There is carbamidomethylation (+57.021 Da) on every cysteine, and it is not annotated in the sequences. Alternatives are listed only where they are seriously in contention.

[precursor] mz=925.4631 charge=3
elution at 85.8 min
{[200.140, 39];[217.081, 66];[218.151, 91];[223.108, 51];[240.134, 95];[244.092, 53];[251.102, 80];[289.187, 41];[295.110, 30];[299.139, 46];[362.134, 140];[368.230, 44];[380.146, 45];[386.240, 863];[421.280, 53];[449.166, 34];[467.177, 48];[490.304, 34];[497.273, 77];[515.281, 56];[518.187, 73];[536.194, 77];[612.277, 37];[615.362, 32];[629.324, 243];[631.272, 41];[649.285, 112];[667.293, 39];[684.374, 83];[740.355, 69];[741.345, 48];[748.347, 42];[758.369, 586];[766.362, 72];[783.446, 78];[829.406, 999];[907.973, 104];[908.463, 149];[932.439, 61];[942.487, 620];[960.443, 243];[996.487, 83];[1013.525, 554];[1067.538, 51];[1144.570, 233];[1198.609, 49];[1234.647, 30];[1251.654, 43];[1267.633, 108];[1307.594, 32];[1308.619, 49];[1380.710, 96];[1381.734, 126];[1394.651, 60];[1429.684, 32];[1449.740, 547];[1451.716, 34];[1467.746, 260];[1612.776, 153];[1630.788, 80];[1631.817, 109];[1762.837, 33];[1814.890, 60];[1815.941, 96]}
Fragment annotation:
y2 +AK: 218.151
y3 +A: 289.187
y4 +P: 386.240
y5 +E: 515.281
y6 +N: 629.324
y7 +E: 758.369
y8 +A: 829.406
y9 +L: 942.487
y10 +A: 1013.525
y11 +M: 1144.570
y13 +SY: 1394.651
y17 2+: 907.973
b2 +DT: 217.081
b3 +Y: 380.146
b4 +S: 467.177
b6 +SI: 667.293
b7 +V: 766.362
b9 +GH: 960.443
b12 +PPL: 1267.633
b13 +L: 1380.710
b14 +S: 1467.746
y2-H2O: 200.140
y4-H2O: 368.230
y5-H2O: 497.273
y7-H2O: 740.355
y7-NH3: 741.345
b3-H2O: 362.134
b4-H2O: 449.166
b5-H2O: 536.194
b6-H2O: 649.285
b7-H2O: 748.347
b14-H2O: 1449.740
b17-H2O: 1814.890
YS-CO internal: 223.108
PAA internal: 240.134
EN internal: 244.092
YS internal: 251.102
YM internal: 295.110
PPLL internal: 421.280
First choice: DTYSSIVGHPPLLSYMALAENEPAAK (confidence 99%)
PTMs: none | Elemental formula: C124H192N30O40S | Error: +1.5 ppm | Cleavages seen: 19 of 25 | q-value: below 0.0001 | From protein: Splicing factor subunit (SMACR_05443, A0A8S8ZI18) | Location: 38-63 | Organism: Sordaria macrospora | Neutral mass: 2773.367 Da

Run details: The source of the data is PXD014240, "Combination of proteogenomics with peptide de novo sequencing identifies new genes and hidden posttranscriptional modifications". Biological source: Sordaria macrospora. Recorded for this sample: strain: R19027 (wild type); genotype: wild type; genome: PRJNA391581; material: mycelium; time: 7 days; medium: BMM liquid medium; method: trypsin digestion, pH 8. Digestion: trypsin.